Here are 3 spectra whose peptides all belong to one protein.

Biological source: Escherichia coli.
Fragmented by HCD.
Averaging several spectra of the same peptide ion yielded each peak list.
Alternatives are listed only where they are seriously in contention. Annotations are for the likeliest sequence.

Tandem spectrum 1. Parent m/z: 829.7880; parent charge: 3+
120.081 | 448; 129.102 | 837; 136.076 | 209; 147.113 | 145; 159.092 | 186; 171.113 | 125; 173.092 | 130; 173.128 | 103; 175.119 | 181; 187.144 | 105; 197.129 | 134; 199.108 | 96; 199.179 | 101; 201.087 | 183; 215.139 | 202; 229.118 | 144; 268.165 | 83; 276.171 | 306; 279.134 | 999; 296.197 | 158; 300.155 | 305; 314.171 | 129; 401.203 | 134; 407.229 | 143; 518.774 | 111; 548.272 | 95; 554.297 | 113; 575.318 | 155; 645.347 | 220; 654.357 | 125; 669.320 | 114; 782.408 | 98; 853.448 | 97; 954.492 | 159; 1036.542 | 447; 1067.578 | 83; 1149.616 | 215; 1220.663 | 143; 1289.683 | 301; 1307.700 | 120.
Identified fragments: 279.13 y(2) +PY | 407.23 y(3) +K | 554.30 y(4) +F | 669.32 y(5) +D | 782.41 y(6) +L | 853.45 y(7) +A | 954.49 y(8) +T | 1067.58 y(9) +L | 215.14 b(2) +IT | 1036.54 b(10) | 518.77 b(10)++ | 1149.62 b(11) +I | 575.32 b(11)++ | 1220.66 b(12) +A | 1307.70 b(13) +S | 654.36 b(13)++ | 197.13 b(2)-H2O | 296.20 b(3)-H2O | 1289.68 b(13)-H2O | 645.35 b(13)-H2O++ | 187.14 a(2) | 173.09 internal-TA | 229.12 internal-LD | 276.17 internal-FK | 300.16 internal-ALD | 401.20 internal-TALD | 120.08 F immonium | 136.08 Y immonium
What it could be:
1. ITVLVGHDSNIASLLTALDFKPY, 0.99

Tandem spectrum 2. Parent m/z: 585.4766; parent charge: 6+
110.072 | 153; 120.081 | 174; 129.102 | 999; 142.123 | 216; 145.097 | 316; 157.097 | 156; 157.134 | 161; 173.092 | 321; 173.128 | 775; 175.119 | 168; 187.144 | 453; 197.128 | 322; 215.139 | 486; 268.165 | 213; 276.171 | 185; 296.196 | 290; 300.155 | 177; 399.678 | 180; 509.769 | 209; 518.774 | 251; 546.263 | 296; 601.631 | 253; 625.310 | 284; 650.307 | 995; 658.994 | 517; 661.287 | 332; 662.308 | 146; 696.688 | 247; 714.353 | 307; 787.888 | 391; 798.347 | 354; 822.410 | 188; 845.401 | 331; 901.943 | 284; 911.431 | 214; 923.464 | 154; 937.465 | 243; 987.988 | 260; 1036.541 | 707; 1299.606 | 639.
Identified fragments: 175.12 y(1) +R | 546.26 y(4) +QNE | 661.29 y(5) +D | 798.35 y(6) +H | 399.68 y(6)++ | 911.43 y(7) +L | 1299.61 y(10) +PYQ | 650.31 y(10)++ | 714.35 y(11)++ +K | 787.89 y(12)++ +F | 845.40 y(13)++ +D | 901.94 y(14)++ +L | 601.63 y(14)+++ | 937.47 y(15)++ +A | 625.31 y(15)+++ | 987.99 y(16)++ +T | 658.99 y(16)+++ | 696.69 y(17)+++ +L | 215.14 b(2) +IT | 1036.54 b(10) | 518.77 b(10)++ | 197.13 b(2)-H2O | 296.20 b(3)-H2O | 509.77 b(10)-H2O++ | 187.14 a(2) | 129.10 internal-VG-CO | 145.10 internal-TA-CO | 157.10 internal-VG | 173.09 internal-TA | 276.17 internal-FK | 300.16 internal-ALD | 110.07 H immonium | 120.08 F immonium
What it could be:
1. ITVLVGHDSNIASLLTALDFKPYQLHDQNER, 0.99

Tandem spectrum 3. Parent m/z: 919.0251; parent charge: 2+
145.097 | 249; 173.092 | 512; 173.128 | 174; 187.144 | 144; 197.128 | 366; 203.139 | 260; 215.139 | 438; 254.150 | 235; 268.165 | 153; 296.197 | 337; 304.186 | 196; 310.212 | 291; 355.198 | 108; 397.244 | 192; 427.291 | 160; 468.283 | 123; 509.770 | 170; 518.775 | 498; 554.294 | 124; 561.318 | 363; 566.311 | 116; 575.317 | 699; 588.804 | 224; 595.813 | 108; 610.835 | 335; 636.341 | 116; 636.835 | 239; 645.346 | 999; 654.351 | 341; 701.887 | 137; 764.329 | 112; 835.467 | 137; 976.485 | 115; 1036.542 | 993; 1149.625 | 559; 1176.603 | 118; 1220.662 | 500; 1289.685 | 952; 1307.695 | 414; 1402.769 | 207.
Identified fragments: 203.14 y(2) +AL | 304.19 y(3) +T | 215.14 b(2) +IT | 427.29 b(4) +VL | 835.47 b(8) | 1036.54 b(10) +SN | 518.78 b(10)++ | 1149.63 b(11) +I | 575.32 b(11)++ | 1220.66 b(12) +A | 610.84 b(12)++ | 1307.70 b(13) +S | 654.35 b(13)++ | 197.13 b(2)-H2O | 296.20 b(3)-H2O | 509.77 b(10)-H2O++ | 566.31 b(11)-H2O++ | 1289.69 b(13)-H2O | 645.35 b(13)-H2O++ | 1402.77 b(14)-H2O | 701.89 b(14)-H2O++ | 187.14 a(2) | 145.10 internal-TA-CO | 173.09 internal-TA
What it could be:
1. ITVLVGHDSNIASLLTAL, 0.99

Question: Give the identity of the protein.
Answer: Glucose-1-phosphatase (agp, P19926).

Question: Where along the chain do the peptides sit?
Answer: ITVLVGHDSNIASLLTAL (305-322), ITVLVGHDSNIASLLTALDFKPY (305-327), ITVLVGHDSNIASLLTALDFKPYQLHDQNER (305-335).

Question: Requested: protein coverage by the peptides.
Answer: A total of 31 of 413 residues (8%).